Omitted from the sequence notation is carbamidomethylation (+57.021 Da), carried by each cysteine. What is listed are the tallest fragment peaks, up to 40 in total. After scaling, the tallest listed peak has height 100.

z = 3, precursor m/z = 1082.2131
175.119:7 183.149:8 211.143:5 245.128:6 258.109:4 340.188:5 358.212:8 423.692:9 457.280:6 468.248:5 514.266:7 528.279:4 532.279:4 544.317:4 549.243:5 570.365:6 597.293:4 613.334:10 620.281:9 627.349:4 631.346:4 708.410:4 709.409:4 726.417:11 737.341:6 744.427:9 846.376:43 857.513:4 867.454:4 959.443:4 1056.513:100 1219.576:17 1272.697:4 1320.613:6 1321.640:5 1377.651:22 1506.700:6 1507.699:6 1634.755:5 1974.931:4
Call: LSSPFLVLATQNPLEQEGTYPLPEAQMDR (prob. 0.98)
Mods: none
Calculated mass: 3243.6122 Da
Precursor error: +1.6 ppm
Backbone bonds with an ion: 13 of 28
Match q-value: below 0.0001
Source protein: ATPase (B9G79_05365, A0A1Z3ND71)
Organism: Bdellovibrio bacteriovorus
What each peak is: 175.119 (y1), 183.149 (internal PL-CO), 211.143 (internal PL), 245.128 (internal PF), 258.109 (internal EQ), 340.188 (internal PLE), 358.212 (internal PFL), 423.692 (y7(2+)), 457.280 (internal PFLV), 468.248 (internal PLEQ), 514.266 (b5-H2O), 532.279 (b5), 549.243 (y4), 570.365 (internal PFLVL), 620.281 (y5), 627.349 (b6-H2O), 726.417 (b7-H2O), 744.427 (b7), 846.376 (y7), 857.513 (b8), 1056.513 (y9), 1219.576 (y10), 1320.613 (y11), 1377.651 (y12), 1506.700 (y13), 1507.699 (y13 13C), 1634.755 (y14)

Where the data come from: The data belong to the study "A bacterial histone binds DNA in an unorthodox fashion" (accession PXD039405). Sample details: organism: Bdellovibrio bacteriovorus; material: cells; extract: whole cell extract; method: Q Exactive, HCD, 120 min gradient. Proteins were proteolysed with trypsin. Tandem mass spectra were obtained by HCD.